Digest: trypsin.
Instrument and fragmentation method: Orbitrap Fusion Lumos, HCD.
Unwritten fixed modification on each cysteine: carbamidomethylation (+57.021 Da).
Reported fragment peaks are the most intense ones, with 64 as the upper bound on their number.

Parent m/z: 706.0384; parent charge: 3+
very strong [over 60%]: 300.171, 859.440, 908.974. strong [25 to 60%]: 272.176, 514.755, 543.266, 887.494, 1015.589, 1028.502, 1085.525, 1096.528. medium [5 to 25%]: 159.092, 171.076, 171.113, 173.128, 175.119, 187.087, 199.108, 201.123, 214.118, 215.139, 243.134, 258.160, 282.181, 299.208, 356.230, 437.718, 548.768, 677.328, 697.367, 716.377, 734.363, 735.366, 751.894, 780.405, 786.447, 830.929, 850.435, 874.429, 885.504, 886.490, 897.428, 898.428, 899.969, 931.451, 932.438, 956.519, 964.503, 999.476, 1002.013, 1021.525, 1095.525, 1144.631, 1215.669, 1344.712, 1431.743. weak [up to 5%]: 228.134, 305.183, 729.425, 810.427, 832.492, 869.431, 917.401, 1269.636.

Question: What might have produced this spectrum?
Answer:
1. LWVGTGASEAEKTGAQELLR (99%)

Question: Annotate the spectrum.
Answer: imm(W) at 159.092; y1 at 175.119; int. EL-CO at 215.139; int. EL at 243.134; a2 at 272.176; b2 at 300.171; y13²⁺ at 716.377; y6 at 729.425; y14²⁺ at 751.894; y15²⁺ at 780.405; y7 at 786.447; y16²⁺ at 830.929; y17-H2O²⁺ at 850.435; y17²⁺ at 859.440; y8 at 887.494; y18-H2O²⁺ at 899.969; y18²⁺ at 908.974; y19²⁺ at 1002.013; y9 at 1015.589; y10 at 1144.631; y11 at 1215.669; y12 at 1344.712; y13 at 1431.743